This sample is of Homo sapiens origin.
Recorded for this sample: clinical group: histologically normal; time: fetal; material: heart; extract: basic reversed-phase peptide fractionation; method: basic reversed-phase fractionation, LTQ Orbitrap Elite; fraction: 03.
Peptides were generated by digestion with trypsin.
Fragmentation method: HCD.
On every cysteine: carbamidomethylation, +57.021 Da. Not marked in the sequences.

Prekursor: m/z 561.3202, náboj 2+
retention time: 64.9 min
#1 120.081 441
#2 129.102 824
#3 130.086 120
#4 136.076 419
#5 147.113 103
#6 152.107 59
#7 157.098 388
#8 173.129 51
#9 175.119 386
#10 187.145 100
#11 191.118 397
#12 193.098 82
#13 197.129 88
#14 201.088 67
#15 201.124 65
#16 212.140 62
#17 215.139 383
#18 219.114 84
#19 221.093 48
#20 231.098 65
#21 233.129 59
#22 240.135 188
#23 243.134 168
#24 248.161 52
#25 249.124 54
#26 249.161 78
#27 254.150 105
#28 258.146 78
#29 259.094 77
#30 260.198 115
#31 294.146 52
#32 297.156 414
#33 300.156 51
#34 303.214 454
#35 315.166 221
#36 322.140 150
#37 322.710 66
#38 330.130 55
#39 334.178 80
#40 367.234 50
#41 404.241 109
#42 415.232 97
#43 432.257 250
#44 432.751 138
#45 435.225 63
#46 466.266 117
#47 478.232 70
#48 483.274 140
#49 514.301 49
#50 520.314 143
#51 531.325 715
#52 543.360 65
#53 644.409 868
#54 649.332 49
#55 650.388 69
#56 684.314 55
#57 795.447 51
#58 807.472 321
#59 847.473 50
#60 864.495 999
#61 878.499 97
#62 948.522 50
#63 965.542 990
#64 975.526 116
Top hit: (carb)-LTGYIVEKR
Match probability: 0.50
Also possible: (carb)-ITGYIVEKR 0.50
The I/L forms fit the peaks equally well.
Precursor neutral mass: 1120.626 Da
Ion assignments (top candidate): 129.102 is a1, 136.076 is immonium Y, 157.098 is b1, 175.119 is y1, 193.098 is internal GY-CO, 221.093 is internal GY, 240.135 is b2-H2O, 258.146 is b2, 297.156 is b3-H2O, 303.214 is y2, 315.166 is b3, 322.140 is internal TGY, 322.710 is y5²⁺, 334.178 is internal GYI, 404.241 is y6²⁺, 415.232 is y3-NH3, 432.257 is y3, 432.751 is y7²⁺, 435.225 is internal TGYI, 478.232 is b4, 483.274 is y8²⁺, 514.301 is y4-NH3, 531.325 is y4, 644.409 is y5, 807.472 is y6, 847.473 is y7-NH3, 864.495 is y7, 948.522 is y8-NH3, 965.542 is y8